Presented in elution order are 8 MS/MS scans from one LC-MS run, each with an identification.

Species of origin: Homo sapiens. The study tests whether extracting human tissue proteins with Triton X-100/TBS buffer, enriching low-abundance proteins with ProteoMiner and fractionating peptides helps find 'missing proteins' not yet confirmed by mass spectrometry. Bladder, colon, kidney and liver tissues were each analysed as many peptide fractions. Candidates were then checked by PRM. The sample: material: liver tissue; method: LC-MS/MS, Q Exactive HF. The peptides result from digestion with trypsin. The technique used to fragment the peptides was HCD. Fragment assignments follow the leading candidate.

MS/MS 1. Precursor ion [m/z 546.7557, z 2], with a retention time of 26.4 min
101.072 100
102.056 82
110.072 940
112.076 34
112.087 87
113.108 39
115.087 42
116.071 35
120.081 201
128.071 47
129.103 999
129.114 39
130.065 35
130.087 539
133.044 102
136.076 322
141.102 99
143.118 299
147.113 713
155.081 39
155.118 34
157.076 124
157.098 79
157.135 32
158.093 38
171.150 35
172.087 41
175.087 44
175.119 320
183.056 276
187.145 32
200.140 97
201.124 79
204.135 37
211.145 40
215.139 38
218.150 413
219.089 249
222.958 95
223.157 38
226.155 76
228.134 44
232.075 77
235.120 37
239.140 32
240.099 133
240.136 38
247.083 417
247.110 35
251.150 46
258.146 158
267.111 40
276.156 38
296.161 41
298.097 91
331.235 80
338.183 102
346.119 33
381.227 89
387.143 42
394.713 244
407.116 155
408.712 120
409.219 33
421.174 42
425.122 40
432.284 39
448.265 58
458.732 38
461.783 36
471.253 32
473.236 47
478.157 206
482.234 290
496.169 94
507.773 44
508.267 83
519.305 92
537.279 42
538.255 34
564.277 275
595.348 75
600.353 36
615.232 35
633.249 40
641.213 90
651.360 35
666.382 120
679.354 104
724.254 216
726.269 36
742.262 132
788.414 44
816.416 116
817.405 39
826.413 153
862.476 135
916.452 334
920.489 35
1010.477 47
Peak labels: y1 = 147.113, y2 = 218.150, y3 = 331.235, y4 = 432.284, y5 = 595.348, y6 = 666.382, y7 = 826.413, y8(2+) = 482.234, b2 = 267.111, y1-H2O = 129.103, y1-NH3 = 130.087, y2-H2O = 200.140, y2-NH3 = 201.124, y8-H2O(2+) = 473.236, a1 = 102.056, precursor-NH3(2+) = 538.255, Imm-H = 110.072, Imm-C(cam) = 133.044, Imm-Y = 136.076
Potential peptides:
1. Q(+0.98)HC(+57.02)AYTIAK 85%
2. anything else 15%
Backbone bonds with an ion: 8 of 8
Residues the ladder does not order: none

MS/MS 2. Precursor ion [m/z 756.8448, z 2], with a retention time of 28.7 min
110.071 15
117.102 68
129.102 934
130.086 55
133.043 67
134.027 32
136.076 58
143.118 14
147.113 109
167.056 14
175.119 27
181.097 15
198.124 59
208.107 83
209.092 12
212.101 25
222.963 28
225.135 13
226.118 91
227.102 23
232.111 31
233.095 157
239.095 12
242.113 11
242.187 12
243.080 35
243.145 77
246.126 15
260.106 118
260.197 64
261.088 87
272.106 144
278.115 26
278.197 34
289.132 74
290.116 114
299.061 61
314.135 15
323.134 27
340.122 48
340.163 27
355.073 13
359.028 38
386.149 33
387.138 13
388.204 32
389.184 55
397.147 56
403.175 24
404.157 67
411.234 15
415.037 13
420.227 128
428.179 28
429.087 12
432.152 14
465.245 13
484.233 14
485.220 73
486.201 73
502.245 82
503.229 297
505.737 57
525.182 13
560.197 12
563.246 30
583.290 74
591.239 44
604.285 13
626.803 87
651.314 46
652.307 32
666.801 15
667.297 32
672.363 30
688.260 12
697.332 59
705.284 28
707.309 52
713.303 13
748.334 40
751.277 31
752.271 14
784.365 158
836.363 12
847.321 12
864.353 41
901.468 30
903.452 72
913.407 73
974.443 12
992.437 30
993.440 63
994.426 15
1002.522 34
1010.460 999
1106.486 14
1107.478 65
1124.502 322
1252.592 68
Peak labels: y1 = 147.113, y2 = 260.197, y3 = 420.227, y4 = 583.290, y5 = 697.332, y6 = 784.365, y7 = 913.407, y8 = 1010.460, y8(2+) = 505.737, y9 = 1124.502, y10 = 1252.592, y10(2+) = 626.803, b2 = 260.106, b3 = 388.204, b4 = 502.245, y1-H2O = 129.102, y1-NH3 = 130.086, y2-H2O = 242.187, y8-NH3 = 993.440, y9-H2O = 1106.486, y9-NH3 = 1107.478, b4-H2O = 484.233, b4-NH3 = 485.220, a2 = 232.111, internal PE-H2O = 209.092, internal NP = 212.101, internal PE = 227.102, internal KN = 243.145, internal NY = 278.115, internal C(+57.02)K = 289.132, internal PES = 314.135, internal C(+57.02)KN = 403.175, internal NPES = 428.179, internal PESNY = 591.239, Imm-C(cam) = 133.043, Imm-Y = 136.076
Potential peptides:
1. VC(+57.02)KNPESNYC(+57.02)LK selected as M+1 85%
2. VC(+57.02)KN(+0.98)PESNYC(+57.02)LK 5%
Backbone bonds with an ion: 10 of 11
Residues the ladder does not order: V1-C2

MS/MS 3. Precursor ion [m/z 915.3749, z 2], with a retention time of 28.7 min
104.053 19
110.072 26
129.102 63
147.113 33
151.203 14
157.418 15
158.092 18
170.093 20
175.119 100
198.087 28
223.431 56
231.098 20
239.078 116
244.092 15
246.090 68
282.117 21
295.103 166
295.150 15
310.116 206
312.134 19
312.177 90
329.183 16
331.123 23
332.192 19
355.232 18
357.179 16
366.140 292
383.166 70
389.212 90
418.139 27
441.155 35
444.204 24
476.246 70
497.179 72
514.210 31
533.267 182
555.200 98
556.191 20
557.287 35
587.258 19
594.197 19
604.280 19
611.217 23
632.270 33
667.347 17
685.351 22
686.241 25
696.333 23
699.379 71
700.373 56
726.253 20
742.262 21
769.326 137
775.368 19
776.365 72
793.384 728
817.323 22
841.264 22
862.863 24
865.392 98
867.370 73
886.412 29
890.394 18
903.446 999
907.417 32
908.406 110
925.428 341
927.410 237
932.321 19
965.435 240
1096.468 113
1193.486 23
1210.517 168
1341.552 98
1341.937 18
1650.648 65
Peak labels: y1 = 147.113, y3 = 332.192, y4 = 389.212, y5 = 476.246, y6 = 533.267, y7 = 696.333, y8 = 793.384, y9 = 908.406, y10 = 965.435, y11 = 1096.468, y12 = 1210.517, y13 = 1341.552, b5 = 418.139, y1-H2O = 129.102, y8-H2O = 775.368, y8-NH3 = 776.365, y9-H2O = 890.394, y12-NH3 = 1193.486, Imm-M = 104.053
Potential peptides:
1. (+42.01)-M(+15.99)GGGGAMNMGDPYGSGGQK 90%
Backbone bonds with an ion: 13 of 18
Residues the ladder does not order: M1-G5, G17-Q18

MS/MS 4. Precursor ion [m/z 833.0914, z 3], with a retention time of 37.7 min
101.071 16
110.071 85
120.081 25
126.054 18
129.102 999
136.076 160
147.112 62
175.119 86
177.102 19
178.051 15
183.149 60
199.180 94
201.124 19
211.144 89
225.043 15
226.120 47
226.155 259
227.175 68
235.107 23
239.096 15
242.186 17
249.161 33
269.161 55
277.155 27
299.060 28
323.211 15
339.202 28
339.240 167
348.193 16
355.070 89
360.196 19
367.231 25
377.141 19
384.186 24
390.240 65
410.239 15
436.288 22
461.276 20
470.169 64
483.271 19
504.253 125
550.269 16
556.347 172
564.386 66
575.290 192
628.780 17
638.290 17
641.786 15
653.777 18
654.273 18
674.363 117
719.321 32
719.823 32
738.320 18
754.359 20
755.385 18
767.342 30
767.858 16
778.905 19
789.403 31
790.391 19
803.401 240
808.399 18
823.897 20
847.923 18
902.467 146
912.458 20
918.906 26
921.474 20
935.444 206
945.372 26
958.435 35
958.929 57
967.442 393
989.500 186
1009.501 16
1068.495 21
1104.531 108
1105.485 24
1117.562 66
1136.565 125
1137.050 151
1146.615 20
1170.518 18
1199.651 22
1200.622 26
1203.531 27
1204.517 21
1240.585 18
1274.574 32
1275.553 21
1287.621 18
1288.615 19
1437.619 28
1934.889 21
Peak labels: y1 = 175.119, y4 = 360.196, y6 = 504.253, y7 = 575.290, y8 = 674.363, y9 = 803.401, y10 = 902.467, y11 = 989.500, y12 = 1117.562, y18(2+) = 918.906, y19(2+) = 967.442, y22(2+) = 1136.565, y23(2+) = 1200.622, b2 = 226.155, b3 = 323.211, b4 = 436.288, b5 = 564.386, b10 = 1146.615, b15(2+) = 847.923, b16(2+) = 912.458, y12-H2O(2+) = 550.269, y14-CH4SO = 1287.621, y19-CH4SO(2+) = 935.444, y19-H2O(2+) = 958.435, y19-NH3(2+) = 958.929, b14-H2O(2+) = 789.403, internal KPL = 339.240, internal PPC(+57.02)D = 470.169, Imm-Q = 101.071, y14-CH4SO isotope = 1288.615
Potential peptides:
1. PKPLKPPC(+57.02)DLSM(+15.99)QSVEVAGSGGAR 99%
Backbone bonds with an ion: 16 of 23
Residues the ladder does not order: P7-L10, S11-M12, G19-S20, G21-A23

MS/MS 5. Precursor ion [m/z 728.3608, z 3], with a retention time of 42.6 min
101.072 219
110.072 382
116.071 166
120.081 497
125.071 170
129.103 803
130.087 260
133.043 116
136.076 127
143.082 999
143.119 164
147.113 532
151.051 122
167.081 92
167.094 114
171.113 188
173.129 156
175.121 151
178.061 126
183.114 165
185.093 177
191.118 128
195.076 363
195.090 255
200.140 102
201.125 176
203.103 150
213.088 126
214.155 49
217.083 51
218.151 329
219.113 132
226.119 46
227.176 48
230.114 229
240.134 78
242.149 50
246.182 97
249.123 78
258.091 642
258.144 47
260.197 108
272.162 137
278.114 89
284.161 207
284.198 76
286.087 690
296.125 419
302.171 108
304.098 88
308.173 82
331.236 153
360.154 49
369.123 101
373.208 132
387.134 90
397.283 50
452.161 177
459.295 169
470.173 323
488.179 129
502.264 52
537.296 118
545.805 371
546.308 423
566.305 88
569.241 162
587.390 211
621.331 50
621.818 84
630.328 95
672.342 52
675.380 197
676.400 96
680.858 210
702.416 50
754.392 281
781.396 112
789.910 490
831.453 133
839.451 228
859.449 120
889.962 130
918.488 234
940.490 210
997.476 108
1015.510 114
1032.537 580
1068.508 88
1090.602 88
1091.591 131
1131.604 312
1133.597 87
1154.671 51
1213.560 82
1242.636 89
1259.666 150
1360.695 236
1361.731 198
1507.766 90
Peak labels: y1 = 147.113, y2 = 218.151, y3 = 331.236, y5 = 459.295, y6 = 587.390, y7 = 702.416, y8 = 831.453, y9 = 918.488, y10 = 1032.537, y11 = 1131.604, y11(2+) = 566.305, y12 = 1259.666, y12(2+) = 630.328, y13 = 1360.695, y13(2+) = 680.858, y14 = 1507.766, y14(2+) = 754.392, y15(2+) = 789.910, y16(2+) = 839.451, y17(2+) = 889.962, y18(2+) = 940.490, b2 = 304.098, y1-H2O = 129.103, y1-NH3 = 130.087, y2-H2O = 200.140, y2-NH3 = 201.125, y10-NH3 = 1015.510, y12-NH3 = 1242.636, y12-H2O(2+) = 621.331, y12-NH3(2+) = 621.818, y13-NH3(2+) = 672.342, y15-NH3(2+) = 781.396, b2-H2O = 286.087, b3-H2O = 387.134, b4-H2O = 488.179, a1 = 116.071, internal GAL = 242.149, internal TVA = 272.162, internal TTV-H2O = 284.161, internal TTV = 302.171, internal TTVA = 373.208, Imm-Q = 101.072, Imm-F = 120.081, Imm-C(cam) = 133.043
Potential peptides:
1. (+42.01)-TC(+57.02)TTVAFTQVNSEDKGALAK 99%
Backbone bonds with an ion: 17 of 19
Residues the ladder does not order: T1-C2, G16-A17

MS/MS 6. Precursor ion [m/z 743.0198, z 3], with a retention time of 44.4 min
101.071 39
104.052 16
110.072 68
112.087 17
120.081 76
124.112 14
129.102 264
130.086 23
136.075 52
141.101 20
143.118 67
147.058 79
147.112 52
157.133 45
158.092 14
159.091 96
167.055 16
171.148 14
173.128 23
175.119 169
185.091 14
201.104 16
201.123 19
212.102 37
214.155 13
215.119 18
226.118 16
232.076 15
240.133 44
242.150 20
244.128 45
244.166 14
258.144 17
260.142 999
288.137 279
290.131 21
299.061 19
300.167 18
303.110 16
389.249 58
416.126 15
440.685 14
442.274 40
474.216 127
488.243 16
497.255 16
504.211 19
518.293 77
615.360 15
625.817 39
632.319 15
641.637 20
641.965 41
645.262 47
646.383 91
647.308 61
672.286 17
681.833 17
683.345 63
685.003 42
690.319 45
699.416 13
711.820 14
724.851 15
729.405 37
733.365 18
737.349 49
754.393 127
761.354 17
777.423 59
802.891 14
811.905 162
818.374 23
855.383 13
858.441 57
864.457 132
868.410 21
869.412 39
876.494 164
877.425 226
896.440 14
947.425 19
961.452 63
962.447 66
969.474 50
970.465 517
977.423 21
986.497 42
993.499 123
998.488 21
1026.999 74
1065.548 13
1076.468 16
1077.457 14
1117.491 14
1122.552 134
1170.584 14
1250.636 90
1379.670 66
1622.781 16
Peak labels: y1 = 175.119, y3 = 389.249, y4 = 518.293, y5 = 646.383, y6 = 777.423, y7 = 864.457, y8 = 993.499, y8(2+) = 497.255, y9 = 1122.552, y10 = 1250.636, y10(2+) = 625.817, y11 = 1379.670, y12(2+) = 754.393, y13 = 1622.781, y13(2+) = 811.905, y14(2+) = 877.425, y15(2+) = 970.465, y15(3+) = 647.308, y16(2+) = 1026.999, y16(3+) = 685.003, b2 = 288.137, b3 = 474.216, b7 = 977.423, b13(2+) = 855.383, y1-NH3 = 158.092, y8-H2O(2+) = 488.243, y11-NH3(2+) = 681.833, y13-H2O(2+) = 802.891, y14-H2O(2+) = 868.410, y15-H2O(2+) = 961.452, a1 = 147.058, a2 = 260.142, precursor-NH3(3+) = 737.349, internal KE-H2O = 240.133, internal DK = 244.128, internal KE = 258.144, internal LW = 300.167, internal MDKE = 504.211, Imm-M = 104.052, Imm-R-NH3 = 112.087, Imm-W = 159.091
Potential peptides:
1. (+43.01)-MLWMDKEKEESMKETLR 90%
Backbone bonds with an ion: 15 of 16
Residues the ladder does not order: T15-L16

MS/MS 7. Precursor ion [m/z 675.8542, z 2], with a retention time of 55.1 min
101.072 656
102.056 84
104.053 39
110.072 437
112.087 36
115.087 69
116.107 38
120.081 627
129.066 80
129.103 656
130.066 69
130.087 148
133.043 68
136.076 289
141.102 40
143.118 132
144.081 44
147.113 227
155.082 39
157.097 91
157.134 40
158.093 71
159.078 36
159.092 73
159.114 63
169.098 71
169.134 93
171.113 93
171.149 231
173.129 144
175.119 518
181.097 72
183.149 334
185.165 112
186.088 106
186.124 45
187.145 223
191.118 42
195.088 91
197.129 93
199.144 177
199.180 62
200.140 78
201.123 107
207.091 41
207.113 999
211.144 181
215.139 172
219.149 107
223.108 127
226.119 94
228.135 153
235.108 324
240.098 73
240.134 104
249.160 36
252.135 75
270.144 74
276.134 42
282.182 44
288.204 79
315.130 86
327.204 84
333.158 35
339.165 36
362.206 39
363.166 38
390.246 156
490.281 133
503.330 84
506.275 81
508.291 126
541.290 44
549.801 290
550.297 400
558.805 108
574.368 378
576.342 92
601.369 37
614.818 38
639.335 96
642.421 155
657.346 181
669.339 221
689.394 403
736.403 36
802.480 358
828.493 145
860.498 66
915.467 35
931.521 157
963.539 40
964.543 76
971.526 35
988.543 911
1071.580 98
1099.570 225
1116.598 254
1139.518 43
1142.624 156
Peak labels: y1 = 175.119, y3 = 390.246, y4 = 503.330, y5 = 574.368, y6 = 689.394, y7 = 802.480, y8 = 931.521, y9 = 988.543, y10 = 1116.598, y10(2+) = 558.805, b2 = 235.108, b3 = 363.166, y1-NH3 = 158.093, y10-NH3 = 1099.570, y10-H2O(2+) = 549.801, a2 = 207.113, internal LS-CO = 173.129, internal QG = 186.088, internal LS = 201.123, internal FQ = 276.134, internal QGE = 315.130, internal FQG = 333.158, Imm-Q = 101.072, Imm-E = 102.056, Imm-R-NH3 = 112.087, Imm-F = 120.081
Potential peptides:
1. SFQGEIDALSKR 99%
Backbone bonds with an ion: 9 of 11
Residues the ladder does not order: S1-F2, S10-K11

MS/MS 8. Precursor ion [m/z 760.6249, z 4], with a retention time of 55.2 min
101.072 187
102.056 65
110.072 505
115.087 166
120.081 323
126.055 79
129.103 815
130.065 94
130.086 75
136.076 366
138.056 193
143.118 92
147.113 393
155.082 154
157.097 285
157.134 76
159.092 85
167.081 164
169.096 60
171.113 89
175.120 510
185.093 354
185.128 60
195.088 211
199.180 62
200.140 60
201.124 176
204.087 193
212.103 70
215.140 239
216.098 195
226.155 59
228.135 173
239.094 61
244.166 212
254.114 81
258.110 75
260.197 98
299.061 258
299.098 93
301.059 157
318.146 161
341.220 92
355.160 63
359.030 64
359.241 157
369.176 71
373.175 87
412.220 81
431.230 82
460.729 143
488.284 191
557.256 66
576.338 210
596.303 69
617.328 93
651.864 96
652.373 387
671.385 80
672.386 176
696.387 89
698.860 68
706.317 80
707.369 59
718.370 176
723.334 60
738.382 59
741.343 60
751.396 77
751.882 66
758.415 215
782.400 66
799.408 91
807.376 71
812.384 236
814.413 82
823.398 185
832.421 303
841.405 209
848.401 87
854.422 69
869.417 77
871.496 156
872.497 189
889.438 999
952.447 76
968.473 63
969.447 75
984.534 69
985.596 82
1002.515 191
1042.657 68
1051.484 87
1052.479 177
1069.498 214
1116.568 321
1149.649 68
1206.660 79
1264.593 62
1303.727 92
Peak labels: y1 = 175.120, y3 = 359.241, y4 = 488.284, y5 = 617.328, y6 = 718.370, y7 = 832.421, y8 = 889.438, y9 = 1002.515, y10 = 1116.568, y13(2+) = 707.369, y15(2+) = 799.408, b2 = 258.110, b8 = 841.405, b10 = 1069.498, y7-H2O = 814.413, y13-NH3(2+) = 698.860, b3-NH3 = 369.176, b3-NH3(2+) = 185.093, b8-H2O = 823.398, b9-H2O(2+) = 460.729, b10-H2O = 1051.484, b10-NH3 = 1052.479, a1 = 101.072, internal LNL = 341.220, internal PSST = 373.175, internal PSLN = 412.220, internal PSSTPS = 557.256, internal PSPSLN = 596.303, Imm-E = 102.056
Potential peptides:
1. QEKPSSPSPMPSSTPSPSLNLGNTEEAIR selected as M+1 90%
Backbone bonds with an ion: 14 of 28
Residues the ladder does not order: Q1-E2, K3-S8, P9-M10, P11-T14, P15-S16, P17-L19, A27-I28